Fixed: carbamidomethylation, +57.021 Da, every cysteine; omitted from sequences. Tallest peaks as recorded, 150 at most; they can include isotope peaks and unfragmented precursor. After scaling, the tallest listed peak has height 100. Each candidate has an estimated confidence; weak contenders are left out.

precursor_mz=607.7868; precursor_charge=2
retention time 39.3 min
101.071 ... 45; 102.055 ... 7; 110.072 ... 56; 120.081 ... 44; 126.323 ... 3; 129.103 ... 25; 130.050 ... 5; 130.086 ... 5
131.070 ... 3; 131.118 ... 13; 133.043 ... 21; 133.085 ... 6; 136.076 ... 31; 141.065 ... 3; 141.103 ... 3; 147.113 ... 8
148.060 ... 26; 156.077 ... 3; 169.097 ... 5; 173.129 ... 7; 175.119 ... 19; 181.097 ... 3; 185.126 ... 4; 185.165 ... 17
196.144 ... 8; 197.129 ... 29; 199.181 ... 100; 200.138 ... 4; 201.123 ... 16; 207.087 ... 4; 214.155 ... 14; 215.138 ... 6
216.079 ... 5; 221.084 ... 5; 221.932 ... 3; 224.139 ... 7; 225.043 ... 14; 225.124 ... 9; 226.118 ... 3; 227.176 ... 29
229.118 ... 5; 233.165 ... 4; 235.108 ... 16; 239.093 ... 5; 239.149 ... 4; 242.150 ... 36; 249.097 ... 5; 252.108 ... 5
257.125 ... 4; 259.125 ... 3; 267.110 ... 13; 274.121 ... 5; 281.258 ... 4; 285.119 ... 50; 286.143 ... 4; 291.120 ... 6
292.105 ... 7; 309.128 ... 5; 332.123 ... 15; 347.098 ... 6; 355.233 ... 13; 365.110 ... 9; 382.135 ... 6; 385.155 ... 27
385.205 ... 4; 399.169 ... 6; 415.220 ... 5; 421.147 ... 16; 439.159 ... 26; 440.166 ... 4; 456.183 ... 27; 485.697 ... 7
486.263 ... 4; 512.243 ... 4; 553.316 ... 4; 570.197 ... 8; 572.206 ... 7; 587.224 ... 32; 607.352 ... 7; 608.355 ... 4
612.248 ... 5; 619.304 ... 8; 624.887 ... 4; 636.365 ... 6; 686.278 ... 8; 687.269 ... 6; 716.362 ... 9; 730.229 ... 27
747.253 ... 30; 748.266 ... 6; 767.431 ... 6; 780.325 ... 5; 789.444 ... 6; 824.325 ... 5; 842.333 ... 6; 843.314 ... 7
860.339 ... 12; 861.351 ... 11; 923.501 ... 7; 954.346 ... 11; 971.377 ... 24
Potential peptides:
1. ILQLCMGNHE | secure
Modified residues: only the fixed ones | Chemical formula: C50H83N15O16S2 | Error: +0.6 ppm | Bond coverage: 7 of 9 | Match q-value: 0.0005 | Species: Mus musculus | Neutral mass: 1213.559 Da | Cleavage: one end was not made by the enzyme
Peaks accounted for: 101.07 imm(Q), 102.06 imm(E), 110.07 imm(H), 130.05 y1-H2O, 133.04 imm(C(cam)), 148.06 y1, 199.18 a2, 214.16 int LQ-CO, 227.18 b2, 242.15 int LQ, 252.11 int NH, 267.11 y2-H2O, 274.12 int LC, 285.12 y2, 309.13 int GNH, 355.23 b3, 382.14 y3-NH3, 439.16 y4-NH3, 440.17 y4-NH3 iso1, 456.18 y4, 485.70 y8-H2O²⁺, 570.20 y5-NH3, 587.22 y5, 730.23 y6-NH3, 747.25 y6, 842.33 y7-H2O, 843.31 y7-NH3, 860.34 y7, 971.38 y8-NH3

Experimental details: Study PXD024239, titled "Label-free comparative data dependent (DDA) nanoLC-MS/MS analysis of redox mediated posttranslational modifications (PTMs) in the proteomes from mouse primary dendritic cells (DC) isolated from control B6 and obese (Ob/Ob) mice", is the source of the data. The analysed material came from Mus musculus. The study asks whether obesity and type 2 diabetes-like metabolic conditions increase glycation, glycoxidation and carbonylation of proteins in antigen presenting cells. Dendritic cells were isolated from leptin-deficient Ob/Ob mice and age-matched C57BL/6 controls in biological triplicates, and label-free bottom-up proteomics mapped redox-mediated post-translational modifications. The protease here was trypsin. MS instrument: Q Exactive HF.